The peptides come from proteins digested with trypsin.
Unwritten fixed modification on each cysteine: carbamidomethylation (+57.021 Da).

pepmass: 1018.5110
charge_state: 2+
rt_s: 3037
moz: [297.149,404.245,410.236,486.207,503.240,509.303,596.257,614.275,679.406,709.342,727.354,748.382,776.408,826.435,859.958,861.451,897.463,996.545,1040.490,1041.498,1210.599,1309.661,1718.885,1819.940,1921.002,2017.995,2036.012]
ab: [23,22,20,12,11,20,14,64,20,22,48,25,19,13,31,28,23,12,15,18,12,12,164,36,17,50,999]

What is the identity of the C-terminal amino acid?
Lysine, written K.

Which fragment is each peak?
404.245 [y3 +KEK], 748.382 [y6 +NTE], 1040.490 [y8 +YE], 1210.599 [y10 +AV], 1309.661 [y11 +V], 1718.885 [y15], 859.958 [y15++], 1819.940 [y16 +T], 1921.002 [y17 +T], 614.275 [b6], 727.354 [b7 +I], 826.435 [b8 +V], 897.463 [b9 +A], 996.545 [b10 +V], 596.257 [b6-H2O], 709.342 [b7-H2O], 2036.012 [parent], 410.236 [PAQI internal], 1041.498 [y8 M+1]

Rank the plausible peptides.
DTTPAQIVAVYENTEKEK, 99%

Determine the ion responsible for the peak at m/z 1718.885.
m/z 1718.885 = y15; the last 15 residues (PAQIVAVYENTEKEK), charge 1+.

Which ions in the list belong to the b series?
b6, b7, b8, b9 and b10.